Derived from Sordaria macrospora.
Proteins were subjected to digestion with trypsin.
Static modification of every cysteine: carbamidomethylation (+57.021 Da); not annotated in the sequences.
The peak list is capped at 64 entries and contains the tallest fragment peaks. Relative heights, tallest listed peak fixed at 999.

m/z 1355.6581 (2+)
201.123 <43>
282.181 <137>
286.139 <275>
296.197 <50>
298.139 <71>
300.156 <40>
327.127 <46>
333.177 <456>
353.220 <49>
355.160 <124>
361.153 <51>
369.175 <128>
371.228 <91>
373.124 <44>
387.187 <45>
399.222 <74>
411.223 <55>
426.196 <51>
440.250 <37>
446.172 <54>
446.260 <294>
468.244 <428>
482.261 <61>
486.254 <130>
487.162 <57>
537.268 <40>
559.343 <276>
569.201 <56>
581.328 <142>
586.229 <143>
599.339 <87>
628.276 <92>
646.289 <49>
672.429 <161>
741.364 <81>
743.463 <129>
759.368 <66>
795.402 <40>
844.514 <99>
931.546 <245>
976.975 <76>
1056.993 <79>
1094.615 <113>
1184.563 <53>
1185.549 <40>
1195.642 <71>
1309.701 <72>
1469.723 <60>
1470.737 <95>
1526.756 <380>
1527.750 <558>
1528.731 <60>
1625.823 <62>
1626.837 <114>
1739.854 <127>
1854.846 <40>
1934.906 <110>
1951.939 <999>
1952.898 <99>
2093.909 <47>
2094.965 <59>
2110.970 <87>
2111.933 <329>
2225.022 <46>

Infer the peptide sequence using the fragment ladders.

The precursor is at m/z 1355.6581, its charge is 2+, and its neutral mass is 2709.302 Da.

The y ladder begins at 19.018 (water plus a proton) and is read from the C-terminus:
y(n) 333.177: +314.159 = a gap consistent with K + W
y(n) 446.260: +113.083 = L/I
y(n) 559.343: +113.083 = L/I
y(n) 672.429: +113.086 = L/I
y(n) 743.463: +71.034 = A
y(n) 844.514: +101.051 = T
y(n) 931.546: +87.032 = S
y(n) 1094.615: +163.069 = Y
y(n) 1309.701: +215.086 = a gap consistent with N + T, or Q + S
y(n) 1469.723: +160.022 = C(+57.02)
y(n) 1526.756: +57.033 = G
y(n) 1625.823: +99.067 = V
y(n) 1739.854: +114.031 = N
y(n) 1951.939: +212.085 = a gap consistent with D + P
Between the last y ion and the whole peptide (MH+): 758.37 = unidentified residues

Series: b; read from: N-terminus; start: a proton (1.007):
b(n) 286.139: +285.132 = a gap consistent with E + R, or V + W
b(n) 399.222: +113.083 = L/I
b(n) 486.254: +87.032 = S
b(n) 599.339: +113.085 = L/I
b(n) 759.368: +160.029 = C(+57.02)
b(n) 1184.563: +425.195 = unidentified residues

Combined: (285.132 Da)LSLC(212.085 Da)NVGC(215.086 Da)YSTALLL(314.159 Da). These steps give only the mass of each gap. Read L as L or I.

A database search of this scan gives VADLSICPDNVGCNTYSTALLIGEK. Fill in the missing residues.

285.132 = VAD (calculated 285.132)
212.085 = PD (calculated 212.080)
215.086 = NT (calculated 215.091)
314.159 = GEK (calculated 314.159)
Total: 2709.299 Da calculated, 2709.302 Da from the precursor.

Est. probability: 0.99
Assigned peaks:
- 333.177: y3
- 446.260: y4
- 559.343: y5
- 672.429: y6
- 743.463: y7
- 844.514: y8
- 931.546: y9
- 1094.615: y10
- 1195.642: y11
- 1309.701: y12
- 1469.723: y13
- 1526.756: y14
- 1625.823: y15
- 1739.854: y16
- 1951.939: y18
- 2225.022: y20
- 286.139: b3
- 399.222: b4
- 486.254: b5
- 599.339: b6
- 759.368: b7
- 1184.563: b11
- 1934.906: y18-NH3
- 2094.965: y19-NH3
- 468.244: b5-H2O
- 581.328: b6-H2O
- 741.364: b7-H2O
- 371.228: a4
- 201.123: int(LS)
- 300.156: int(ADL)
- 327.127: int(PDN)
- 361.153: int(SIC)
- 387.187: int(ADLS)
- 426.196: int(PDNV)
- 487.162: int(CPDN)
- 1470.737: y13+i
- 1527.750: y14+i
- 1626.837: y15+i